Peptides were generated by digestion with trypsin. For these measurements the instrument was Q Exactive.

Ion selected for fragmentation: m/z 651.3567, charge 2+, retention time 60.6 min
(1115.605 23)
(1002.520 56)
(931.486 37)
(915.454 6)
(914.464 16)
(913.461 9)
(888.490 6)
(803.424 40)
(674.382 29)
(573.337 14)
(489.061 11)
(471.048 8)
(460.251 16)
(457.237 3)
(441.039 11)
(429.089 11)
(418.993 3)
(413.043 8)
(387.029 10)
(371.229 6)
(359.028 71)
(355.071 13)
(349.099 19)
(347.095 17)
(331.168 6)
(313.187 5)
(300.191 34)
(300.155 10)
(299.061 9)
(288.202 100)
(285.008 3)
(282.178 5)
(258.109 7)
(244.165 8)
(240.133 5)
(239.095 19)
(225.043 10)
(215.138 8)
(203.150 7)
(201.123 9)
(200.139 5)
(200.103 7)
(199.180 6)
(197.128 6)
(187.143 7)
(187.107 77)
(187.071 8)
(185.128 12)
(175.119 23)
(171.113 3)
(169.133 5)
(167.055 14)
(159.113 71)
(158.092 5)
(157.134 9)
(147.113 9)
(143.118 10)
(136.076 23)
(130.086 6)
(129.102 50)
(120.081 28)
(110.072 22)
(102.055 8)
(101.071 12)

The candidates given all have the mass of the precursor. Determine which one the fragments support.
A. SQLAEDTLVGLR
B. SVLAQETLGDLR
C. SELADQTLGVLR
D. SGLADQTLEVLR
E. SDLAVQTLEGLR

Choose B, SVLAQETLGDLR. Count the b and y ions that match: 2 for A, 12 for B, 3 for C, 3 for D and 2 for E.

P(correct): 99%
Explained peaks: imm Q = 101.071, imm E = 102.055, int LG-CO = 143.118, int LA-CO = 157.134, y(1)-NH3 = 158.092, a(2) = 159.113, int LG = 171.113, y(1) = 175.119, int LA = 185.128, b(2) = 187.107, int TL-CO = 187.143, int TL-H2O = 197.128, int AQ = 200.103, int TL = 215.138, int QE = 258.109, b(3)-H2O = 282.178, y(2) = 288.202, b(3) = 300.191, int LAQ = 313.187, b(4) = 371.229, y(8)-H2O++ = 457.237, y(4) = 460.251, y(5) = 573.337, y(6) = 674.382, y(7) = 803.424, y(8)-NH3 = 914.464, y(8) = 931.486, y(9) = 1002.520, y(10) = 1115.605